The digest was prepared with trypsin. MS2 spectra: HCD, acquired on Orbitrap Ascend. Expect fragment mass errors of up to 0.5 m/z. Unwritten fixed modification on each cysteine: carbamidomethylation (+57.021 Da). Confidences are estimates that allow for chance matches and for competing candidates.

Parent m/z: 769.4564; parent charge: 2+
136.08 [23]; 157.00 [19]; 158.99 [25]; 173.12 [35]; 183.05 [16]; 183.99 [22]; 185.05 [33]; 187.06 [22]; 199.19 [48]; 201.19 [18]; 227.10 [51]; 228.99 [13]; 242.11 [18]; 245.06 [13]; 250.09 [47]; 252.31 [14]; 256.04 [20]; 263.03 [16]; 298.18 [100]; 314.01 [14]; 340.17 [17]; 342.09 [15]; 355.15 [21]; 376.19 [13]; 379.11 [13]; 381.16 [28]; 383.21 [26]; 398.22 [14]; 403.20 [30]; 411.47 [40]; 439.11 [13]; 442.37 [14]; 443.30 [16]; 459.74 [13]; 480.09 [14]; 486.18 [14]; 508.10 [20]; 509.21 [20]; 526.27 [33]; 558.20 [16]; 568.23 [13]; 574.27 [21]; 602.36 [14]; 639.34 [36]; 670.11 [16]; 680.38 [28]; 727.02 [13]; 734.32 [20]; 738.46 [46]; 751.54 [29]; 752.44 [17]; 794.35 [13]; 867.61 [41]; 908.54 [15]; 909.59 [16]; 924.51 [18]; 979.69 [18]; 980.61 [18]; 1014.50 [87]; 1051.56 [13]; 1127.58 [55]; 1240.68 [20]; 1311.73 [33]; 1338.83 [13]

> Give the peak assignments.
  199.19 a(2)
  227.10 b(2)
  298.18 b(3)
  381.16 y(3)-17
  383.21 a(4)
  398.22 y(3)
  411.47 b(4)
  526.27 y(4)
  639.34 y(5)
  738.46 y(6)
  867.61 y(7)
  1014.50 y(8)
  1127.58 y(9)
  1240.68 y(10)
  1311.73 y(11)

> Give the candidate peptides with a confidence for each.
LLALLFEVLQQDK[Label:13C(6)15N(2)]
Estimated probability: 99%
Next best: none found

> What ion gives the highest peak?
Peak m/z 298.18 -> b(3): the first 3 residues (LLA), charge 1+.

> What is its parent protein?
Transportin-3 (TNPO3, Q9Y5L0), residues 224 to 236.